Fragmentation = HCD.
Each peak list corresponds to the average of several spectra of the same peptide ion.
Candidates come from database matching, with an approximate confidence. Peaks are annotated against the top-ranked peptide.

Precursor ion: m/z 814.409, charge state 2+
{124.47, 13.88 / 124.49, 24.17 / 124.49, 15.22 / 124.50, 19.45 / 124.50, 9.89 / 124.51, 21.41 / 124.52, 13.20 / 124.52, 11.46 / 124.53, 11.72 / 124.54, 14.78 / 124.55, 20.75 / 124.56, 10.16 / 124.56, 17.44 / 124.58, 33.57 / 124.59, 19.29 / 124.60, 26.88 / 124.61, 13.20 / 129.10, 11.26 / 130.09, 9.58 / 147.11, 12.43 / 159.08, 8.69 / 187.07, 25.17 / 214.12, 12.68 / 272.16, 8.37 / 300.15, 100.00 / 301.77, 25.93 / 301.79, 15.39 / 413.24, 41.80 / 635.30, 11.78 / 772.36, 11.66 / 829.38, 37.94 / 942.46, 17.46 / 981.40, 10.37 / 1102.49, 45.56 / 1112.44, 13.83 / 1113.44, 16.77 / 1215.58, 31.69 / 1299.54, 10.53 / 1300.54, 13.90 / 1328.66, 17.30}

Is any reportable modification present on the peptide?
Affirmative: carbamidomethylation on C6.

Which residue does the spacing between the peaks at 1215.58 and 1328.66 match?
Delta = 113.08; match: leucine or isoleucine (L/I) (residue mass 113.08).

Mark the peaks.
[(147.11, "y1"), (635.30, "y6"), (772.36, "y7"), (829.38, "y8"), (942.46, "y9"), (1102.49, "y10"), (1215.58, "y11"), (1328.66, "y12"), (187.07, "b2"), (300.15, "b3"), (413.24, "b4"), (129.10, "y1-H2O"), (130.09, "y1-NH3"), (159.08, "a2"), (272.16, "a3")]

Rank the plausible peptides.
DAILLC(+57.02)IGHNTGSEK 99%

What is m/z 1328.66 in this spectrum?
That's y12 at m/z 1328.66, in other words the last 12 residues (LLCIGHNTGSEK), charge 1+.

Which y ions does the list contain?
y1, y6, y7, y8, y9, y10, y11 and y12.